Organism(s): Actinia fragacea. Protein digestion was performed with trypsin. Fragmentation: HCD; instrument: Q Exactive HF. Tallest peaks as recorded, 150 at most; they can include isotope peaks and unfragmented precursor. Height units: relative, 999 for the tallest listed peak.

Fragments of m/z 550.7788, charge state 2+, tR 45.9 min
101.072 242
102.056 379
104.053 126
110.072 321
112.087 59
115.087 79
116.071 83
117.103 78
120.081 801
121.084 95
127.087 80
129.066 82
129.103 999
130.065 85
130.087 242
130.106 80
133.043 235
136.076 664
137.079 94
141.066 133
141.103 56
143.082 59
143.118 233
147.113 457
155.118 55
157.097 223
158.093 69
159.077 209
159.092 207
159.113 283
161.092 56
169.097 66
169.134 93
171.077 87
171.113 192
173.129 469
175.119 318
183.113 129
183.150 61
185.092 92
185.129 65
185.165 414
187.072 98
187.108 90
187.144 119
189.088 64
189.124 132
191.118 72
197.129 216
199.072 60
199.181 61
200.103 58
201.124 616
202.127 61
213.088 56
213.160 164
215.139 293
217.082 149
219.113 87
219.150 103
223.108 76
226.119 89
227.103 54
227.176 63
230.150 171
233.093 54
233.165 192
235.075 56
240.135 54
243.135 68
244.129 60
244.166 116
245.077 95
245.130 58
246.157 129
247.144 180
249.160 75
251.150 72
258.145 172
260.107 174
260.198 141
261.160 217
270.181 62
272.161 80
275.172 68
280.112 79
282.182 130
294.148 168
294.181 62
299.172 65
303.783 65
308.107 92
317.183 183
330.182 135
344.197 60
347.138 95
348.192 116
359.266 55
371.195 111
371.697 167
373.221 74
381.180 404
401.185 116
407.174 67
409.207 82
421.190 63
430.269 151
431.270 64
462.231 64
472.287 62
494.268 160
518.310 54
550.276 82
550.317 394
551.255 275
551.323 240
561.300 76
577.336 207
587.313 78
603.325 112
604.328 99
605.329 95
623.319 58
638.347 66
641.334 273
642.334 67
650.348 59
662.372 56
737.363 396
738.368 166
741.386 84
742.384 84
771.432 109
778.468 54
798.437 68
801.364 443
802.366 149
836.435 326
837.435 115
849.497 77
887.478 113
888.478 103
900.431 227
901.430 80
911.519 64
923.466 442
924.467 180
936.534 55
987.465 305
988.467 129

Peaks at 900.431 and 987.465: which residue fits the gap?
Taking the difference yields 87.034, in agreement with serine (S), residue mass 87.032.

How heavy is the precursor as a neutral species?
A neutral mass of 1099.543 Da follows from (m/z − 1.00728) × 2.

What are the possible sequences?
ISVC[Carbamidomethyl]FLSM[Oxidation]K
Conf.: firm

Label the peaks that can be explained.
104.053 [immonium M], 120.081 [immonium F], 121.084 [immonium F isotope], 129.103 [y1-H2O], 130.087 [y1-NH3], 130.106 [y1-H2O isotope], 133.043 [immonium C(cam)], 147.113 [y1], 173.129 [a2], 183.113 [b2-H2O], 201.124 [b2], 202.127 [b2 isotope], 230.150 [y2-CH4SO], 282.182 [b3-H2O], 294.148 [y2], 317.183 [y3-CH4SO], 330.182 [internal FLS-H2O], 347.138 [internal SVC[Carbamidomethyl]], 348.192 [internal FLS], 381.180 [y3], 401.185 [y6^2], 407.174 [internal VC[Carbamidomethyl]F], 421.190 [internal C[Carbamidomethyl]FL], 430.269 [y4-CH4SO], 431.270 [y4-CH4SO isotope], 494.268 [y4], 577.336 [y5-CH4SO], 623.319 [y5-H2O], 641.334 [y5], 642.334 [y5 isotope], 737.363 [y6-CH4SO], 738.368 [y6-CH4SO isotope], 801.364 [y6], 802.366 [y6 isotope], 836.435 [y7-CH4SO], 837.435 [y7-CH4SO isotope], 900.431 [y7], 901.430 [y7 isotope], 923.466 [y8-CH4SO], 924.467 [y8-CH4SO isotope], 987.465 [y8], 988.467 [y8 isotope]

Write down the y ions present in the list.
y1, y2, y3, y4, y5, y6, y7 and y8.